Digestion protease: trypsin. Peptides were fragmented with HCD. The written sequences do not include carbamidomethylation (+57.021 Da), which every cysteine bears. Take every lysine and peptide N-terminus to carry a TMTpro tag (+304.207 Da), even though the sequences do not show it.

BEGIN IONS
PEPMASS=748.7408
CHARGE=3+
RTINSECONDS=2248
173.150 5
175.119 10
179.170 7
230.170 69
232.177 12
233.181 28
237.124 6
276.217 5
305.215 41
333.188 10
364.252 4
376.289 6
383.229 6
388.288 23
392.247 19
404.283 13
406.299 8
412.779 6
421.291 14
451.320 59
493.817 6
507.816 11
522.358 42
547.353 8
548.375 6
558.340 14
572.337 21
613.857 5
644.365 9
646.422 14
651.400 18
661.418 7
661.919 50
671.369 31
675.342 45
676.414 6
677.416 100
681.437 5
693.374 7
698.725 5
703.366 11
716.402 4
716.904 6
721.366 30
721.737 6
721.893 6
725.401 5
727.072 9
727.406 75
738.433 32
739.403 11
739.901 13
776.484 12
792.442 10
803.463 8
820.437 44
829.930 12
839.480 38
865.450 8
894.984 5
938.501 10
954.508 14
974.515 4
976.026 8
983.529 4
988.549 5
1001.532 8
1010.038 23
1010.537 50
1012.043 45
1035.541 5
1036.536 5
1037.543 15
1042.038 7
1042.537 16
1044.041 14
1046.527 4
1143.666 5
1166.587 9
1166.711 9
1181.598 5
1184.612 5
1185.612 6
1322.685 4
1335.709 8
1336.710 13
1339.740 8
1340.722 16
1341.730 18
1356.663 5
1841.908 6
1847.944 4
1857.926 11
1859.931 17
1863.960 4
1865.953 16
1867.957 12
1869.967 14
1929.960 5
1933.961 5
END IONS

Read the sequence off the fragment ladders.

Neutral precursor mass: 2243.201 Da, from m/z 748.7408 at charge 3+.

y fragments, read from the C-terminus, starting with one water and one proton (19.018):
y1 451.320: +432.302 = K(+304.21)
y2 522.358: +71.038 = A
y3 651.400: +129.042 = E
y4 738.433: +87.033 = S
y5 839.480: +101.047 = T
y6 954.508: +115.028 = D
Gap from the last y ion to MH+: 1289.70 = a gap of unknown composition

b series, N-terminal residue first, counted from a proton (1.007):
b1 392.247: +391.240 = S with the terminal +304.21
b? 1143.666: +751.419 = a gap of unknown composition

Joining the ladders at b 1143.666 and y 954.508: 147.04 = M(+15.99)

Putting the steps together: S<751.419>M[Oxidation]DTSEAK. This is not a full sequence.

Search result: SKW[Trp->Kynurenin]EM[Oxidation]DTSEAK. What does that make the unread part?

K[TMTpro]W[Trp->Kynurenin]E weighs 751.419, for the gap of 751.419.
Its calculated mass is 2243.193 Da, and the precursor gives 2243.201.

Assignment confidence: highly likely
Peak annotations: p-CH4SO+++ 727.41, y1 451.32, y2 522.36, cleaved tag 305.22, y5 839.48, y4 738.43, b4++ 572.34, b1 392.25, b6-CH4SO 1341.73, y3 651.40, y7-CH4SO 1037.54, y6 954.51, b6++ 703.37, b3++ 507.82, y8-CH4SO 1166.59, b2++ 412.78, y9-CH4SO 1356.66, b4 1143.67, a1 364.25